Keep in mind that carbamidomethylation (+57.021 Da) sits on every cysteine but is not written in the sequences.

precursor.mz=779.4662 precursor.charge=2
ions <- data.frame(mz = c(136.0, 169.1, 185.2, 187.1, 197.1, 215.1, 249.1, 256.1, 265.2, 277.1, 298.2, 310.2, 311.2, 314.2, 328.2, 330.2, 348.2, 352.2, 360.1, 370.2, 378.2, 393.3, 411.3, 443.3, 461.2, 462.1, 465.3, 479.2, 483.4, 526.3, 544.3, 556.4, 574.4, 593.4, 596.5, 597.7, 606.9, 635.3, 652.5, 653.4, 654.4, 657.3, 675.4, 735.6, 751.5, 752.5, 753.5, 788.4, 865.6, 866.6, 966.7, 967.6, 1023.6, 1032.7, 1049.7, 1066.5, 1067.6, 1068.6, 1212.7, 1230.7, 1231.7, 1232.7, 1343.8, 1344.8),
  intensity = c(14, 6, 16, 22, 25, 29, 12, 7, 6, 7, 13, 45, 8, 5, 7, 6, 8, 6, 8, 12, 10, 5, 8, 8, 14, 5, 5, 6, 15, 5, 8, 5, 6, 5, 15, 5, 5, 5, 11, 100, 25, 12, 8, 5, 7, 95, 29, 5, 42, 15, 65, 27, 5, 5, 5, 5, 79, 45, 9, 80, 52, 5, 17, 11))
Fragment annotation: y(1) (185.2), y(2) (256.1), y(3) (370.2), y(4) (483.4), y(5) (596.5), y(6) (653.4), y(7) (752.5), y(8) (865.6), y(9) (966.7), y(10) (1067.6), y(11) (1230.7), y(12) (1343.8), b(2) (215.1), b(3) (328.2), y(3)-H2O (352.2), y(4)-H2O (465.3), y(6)-H2O (635.3), y(10)-H2O (1049.7), y(11)-H2O (1212.7), y(11)-H2O++ (606.9), b(2)-H2O (197.1), b(3)-H2O (310.2), b(5)-H2O (574.4), b(6)-H2O (675.4), b(7)-H2O (788.4), a(2) (187.1), imm. Y (136.0), y(6) iso1 (654.4), y(7) iso1 (753.5), y(8) iso1 (866.6), y(9) iso1 (967.6), y(10) iso1 (1068.6), y(11) iso1 (1231.7), y(12) iso1 (1344.8)
Best hit: LTIYTTLVGLLNAR[+10.0083]
Posterior probability: 99%
Monoisotopic mass: 1556.9165 Da; Error: +0.8 ppm; Backbone bonds with an ion: 12 of 13; Protein match: Nuclear cap-binding protein subunit 1 (NCBP1, Q09161); Organism: Homo sapiens; Observed mass: 1556.918 Da; Order not shown by the fragments: L1-T2

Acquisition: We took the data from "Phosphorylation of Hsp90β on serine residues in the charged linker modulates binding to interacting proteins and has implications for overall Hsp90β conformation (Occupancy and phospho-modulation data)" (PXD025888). This one is from Homo sapiens. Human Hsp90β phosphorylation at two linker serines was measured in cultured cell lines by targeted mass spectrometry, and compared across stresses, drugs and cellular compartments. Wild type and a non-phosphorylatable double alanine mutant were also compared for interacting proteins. Instrument: Orbitrap Fusion. Fragment masses are of low resolution, good to about 0.5 m/z.